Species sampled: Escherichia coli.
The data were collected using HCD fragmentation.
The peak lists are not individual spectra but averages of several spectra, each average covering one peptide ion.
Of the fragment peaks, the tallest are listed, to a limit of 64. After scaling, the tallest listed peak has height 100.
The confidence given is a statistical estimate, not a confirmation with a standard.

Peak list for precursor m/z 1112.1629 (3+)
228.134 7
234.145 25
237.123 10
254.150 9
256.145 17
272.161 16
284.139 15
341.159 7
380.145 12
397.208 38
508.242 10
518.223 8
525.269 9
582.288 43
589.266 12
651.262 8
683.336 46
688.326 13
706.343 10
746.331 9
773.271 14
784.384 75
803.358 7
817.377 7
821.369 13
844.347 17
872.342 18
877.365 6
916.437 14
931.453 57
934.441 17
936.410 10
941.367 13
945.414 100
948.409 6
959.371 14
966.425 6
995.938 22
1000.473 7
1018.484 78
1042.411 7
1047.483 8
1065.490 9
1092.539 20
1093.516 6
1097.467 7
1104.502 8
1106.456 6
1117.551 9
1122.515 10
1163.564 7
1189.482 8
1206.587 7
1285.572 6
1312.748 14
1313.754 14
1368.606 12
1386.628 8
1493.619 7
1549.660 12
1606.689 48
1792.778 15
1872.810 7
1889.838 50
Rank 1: AVTYDGVDLMGYTPWGC[Carbamidomethyl]IDCVSFTTGQYSK
Est. probability: 0.99
Modifications: carbamidomethylation on C17; Formula: C148H216N34O48S3; Calculated monoisotopic mass: 3333.4668 Da; Bonds covered: 16 of 29; Source protein: 6-phospho-beta-glucosidase BglA (bglA, Q46829); Order not shown by the fragments: A1-T3, Y4-V7, L9-M10, P14-C20, S29-K30
Peak assignments:
228.134 7 ?
234.145 25 y2
237.123 10 ?
254.150 9 b3-H2O
256.145 17 int PW-CO
272.161 16 b3
284.139 15 int PW
341.159 7 int PWG
380.145 12 int TYD
397.208 38 y3
508.242 10 y4-NH3
518.223 8 ?
525.269 9 y4
582.288 43 y5
589.266 12 b6-H2O
651.262 8 ?
683.336 46 y6
688.326 13 b7-H2O
706.343 10 b7
746.331 9 ?
773.271 14 ?
784.384 75 y7
803.358 7 b8-H2O
817.377 7 ?
821.369 13 b8
844.347 17 ?
872.342 18 ?
877.365 6 ?
916.437 14 b9-H2O
931.453 57 y8
934.441 17 ?
936.410 10 ?
941.367 13 ?
945.414 100 ?
948.409 6 ?
959.371 14 ?
966.425 6 y17-NH3²⁺
995.938 22 ?
1000.473 7 y9-H2O
1018.484 78 y9
1042.411 7 ?
1047.483 8 b10-H2O
1065.490 9 b10
1092.539 20 ?
1093.516 6 ?
1097.467 7 ?
1104.502 8 b11-H2O
1106.456 6 ?
1117.551 9 y10
1122.515 10 b11
1163.564 7 ?
1189.482 8 ?
1206.587 7 ?
1285.572 6 b12
1312.748 14 ?
1313.754 14 ?
1368.606 12 b13-H2O
1386.628 8 b13
1493.619 7 ?
1549.660 12 ?
1606.689 48 ?
1792.778 15 ?
1872.810 7 ?
1889.838 50 ?